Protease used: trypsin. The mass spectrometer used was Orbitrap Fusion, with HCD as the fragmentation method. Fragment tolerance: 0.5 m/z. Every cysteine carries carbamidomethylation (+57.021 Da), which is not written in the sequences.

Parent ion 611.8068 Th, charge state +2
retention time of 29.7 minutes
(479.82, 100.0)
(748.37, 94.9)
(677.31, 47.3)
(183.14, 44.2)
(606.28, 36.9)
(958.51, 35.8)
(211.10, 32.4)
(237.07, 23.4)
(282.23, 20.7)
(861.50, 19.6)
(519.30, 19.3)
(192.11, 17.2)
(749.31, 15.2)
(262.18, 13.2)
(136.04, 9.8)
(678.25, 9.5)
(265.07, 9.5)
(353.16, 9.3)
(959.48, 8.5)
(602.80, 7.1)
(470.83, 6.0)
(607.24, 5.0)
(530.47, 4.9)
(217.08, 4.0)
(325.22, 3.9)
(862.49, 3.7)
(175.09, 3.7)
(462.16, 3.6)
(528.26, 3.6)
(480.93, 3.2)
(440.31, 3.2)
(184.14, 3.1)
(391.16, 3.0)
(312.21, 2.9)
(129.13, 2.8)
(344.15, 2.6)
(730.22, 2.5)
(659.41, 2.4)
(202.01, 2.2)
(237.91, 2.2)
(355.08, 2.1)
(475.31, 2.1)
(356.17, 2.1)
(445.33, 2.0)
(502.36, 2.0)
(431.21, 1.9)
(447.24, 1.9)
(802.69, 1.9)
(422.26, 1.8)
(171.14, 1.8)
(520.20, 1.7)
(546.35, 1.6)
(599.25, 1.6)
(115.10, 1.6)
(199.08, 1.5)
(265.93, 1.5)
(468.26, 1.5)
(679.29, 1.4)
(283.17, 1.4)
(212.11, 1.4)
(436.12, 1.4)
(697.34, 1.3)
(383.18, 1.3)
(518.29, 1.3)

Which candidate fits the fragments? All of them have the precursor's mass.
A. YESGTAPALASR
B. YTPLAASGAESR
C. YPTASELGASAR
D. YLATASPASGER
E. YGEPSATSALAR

Answer: B

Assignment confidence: confident, 99%
Explained peaks: y1 175.09, y2 262.18, y3 391.16, y4 462.16, y5 519.30, y6 606.28, y7 677.31, y8 748.37, y9 861.50, y10 958.51, y10++ 479.82, y11++ 530.47, b2 265.07, b4 475.31, y7-H2O 659.41, b3-H2O 344.15, b5-H2O 528.26, a2 237.07, prec-H2O++ 602.80, y5 isotope 520.20, y6 isotope 607.24, y7 isotope 678.25, y8 isotope 749.31, y9 isotope 862.49, y10 isotope 959.48